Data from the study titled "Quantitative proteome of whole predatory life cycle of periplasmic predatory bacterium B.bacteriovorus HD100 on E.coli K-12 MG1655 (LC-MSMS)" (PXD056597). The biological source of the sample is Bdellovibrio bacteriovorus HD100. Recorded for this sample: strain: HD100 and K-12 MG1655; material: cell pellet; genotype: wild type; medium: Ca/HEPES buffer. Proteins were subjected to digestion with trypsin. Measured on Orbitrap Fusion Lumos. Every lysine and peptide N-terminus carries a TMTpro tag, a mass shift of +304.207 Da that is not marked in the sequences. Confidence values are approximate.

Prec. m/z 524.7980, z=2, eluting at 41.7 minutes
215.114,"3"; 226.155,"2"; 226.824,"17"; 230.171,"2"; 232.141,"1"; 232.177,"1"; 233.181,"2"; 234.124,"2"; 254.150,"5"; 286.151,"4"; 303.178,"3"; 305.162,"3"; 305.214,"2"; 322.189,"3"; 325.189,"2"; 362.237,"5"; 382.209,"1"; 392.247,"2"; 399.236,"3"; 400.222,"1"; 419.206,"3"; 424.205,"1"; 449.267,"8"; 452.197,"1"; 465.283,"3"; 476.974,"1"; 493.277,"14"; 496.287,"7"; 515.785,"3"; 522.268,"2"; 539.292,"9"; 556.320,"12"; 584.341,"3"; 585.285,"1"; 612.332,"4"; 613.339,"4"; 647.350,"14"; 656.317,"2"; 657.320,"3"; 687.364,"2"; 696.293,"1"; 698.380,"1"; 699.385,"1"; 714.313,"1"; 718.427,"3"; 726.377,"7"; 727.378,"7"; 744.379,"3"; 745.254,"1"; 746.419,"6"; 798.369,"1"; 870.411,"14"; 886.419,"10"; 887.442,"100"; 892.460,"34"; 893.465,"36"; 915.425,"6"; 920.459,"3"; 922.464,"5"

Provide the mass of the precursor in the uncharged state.
By the relation M = (m/z − 1.00728) × 2, M is 1047.581 Da.

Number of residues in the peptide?
Residue count: 8.

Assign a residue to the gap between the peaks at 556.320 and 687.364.
Between the peaks lies a gap of 131.044, matching methionine (M), for which the residue mass is 131.040.

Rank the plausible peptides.
GMPGVAGR
Estimated confidence: secure, 98%

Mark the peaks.
232.14: y2; 303.18: y3; 556.32: y6; 687.36: y7; 362.24: b1; 493.28: b2; 647.35: b4; 746.42: b5; 215.11: y2-NH3; 286.15: y3-NH3; 539.29: y6-NH3; 465.28: a2; 718.43: a5; 305.21: tag ion

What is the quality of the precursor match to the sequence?
The expected m/z is 524.7983, making the error -0.5 ppm.